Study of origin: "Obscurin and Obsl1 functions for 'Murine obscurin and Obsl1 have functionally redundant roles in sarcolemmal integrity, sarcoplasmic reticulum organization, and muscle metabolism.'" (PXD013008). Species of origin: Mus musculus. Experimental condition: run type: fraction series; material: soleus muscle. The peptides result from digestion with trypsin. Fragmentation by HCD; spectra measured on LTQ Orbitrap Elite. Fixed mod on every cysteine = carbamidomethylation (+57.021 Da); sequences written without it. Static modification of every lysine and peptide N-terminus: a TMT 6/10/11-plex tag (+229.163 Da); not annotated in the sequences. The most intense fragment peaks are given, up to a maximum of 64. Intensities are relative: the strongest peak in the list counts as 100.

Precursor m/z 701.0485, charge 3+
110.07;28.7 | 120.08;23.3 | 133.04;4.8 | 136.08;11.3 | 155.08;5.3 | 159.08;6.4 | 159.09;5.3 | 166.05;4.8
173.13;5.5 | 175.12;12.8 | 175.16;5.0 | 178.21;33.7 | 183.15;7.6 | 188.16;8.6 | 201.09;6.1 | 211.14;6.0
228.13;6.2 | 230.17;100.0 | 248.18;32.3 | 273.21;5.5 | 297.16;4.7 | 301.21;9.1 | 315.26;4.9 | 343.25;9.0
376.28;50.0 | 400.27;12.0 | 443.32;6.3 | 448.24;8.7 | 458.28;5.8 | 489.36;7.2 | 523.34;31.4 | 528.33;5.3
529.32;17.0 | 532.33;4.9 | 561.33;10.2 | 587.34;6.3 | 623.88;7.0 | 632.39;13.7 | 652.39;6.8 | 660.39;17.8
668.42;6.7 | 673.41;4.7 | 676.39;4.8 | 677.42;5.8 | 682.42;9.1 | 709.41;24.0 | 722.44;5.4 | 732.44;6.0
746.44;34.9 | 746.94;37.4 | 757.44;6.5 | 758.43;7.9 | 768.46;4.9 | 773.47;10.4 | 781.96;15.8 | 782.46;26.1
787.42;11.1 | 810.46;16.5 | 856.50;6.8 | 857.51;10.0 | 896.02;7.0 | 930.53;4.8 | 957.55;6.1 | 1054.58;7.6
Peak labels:
175.12 y1
587.34 y5
787.42 y7
957.55 y9
1054.58 y10
448.24 b1
561.33 b2
660.39 b3
773.47 b4
632.39 a3
133.04 imm(C(cam))
159.09 imm(W)
230.17 intact tag
Best hit: W[Dioxidation]LVLCNPGLAEVIAER
Assignment confidence: 40%
Measured neutral mass: 2100.124 Da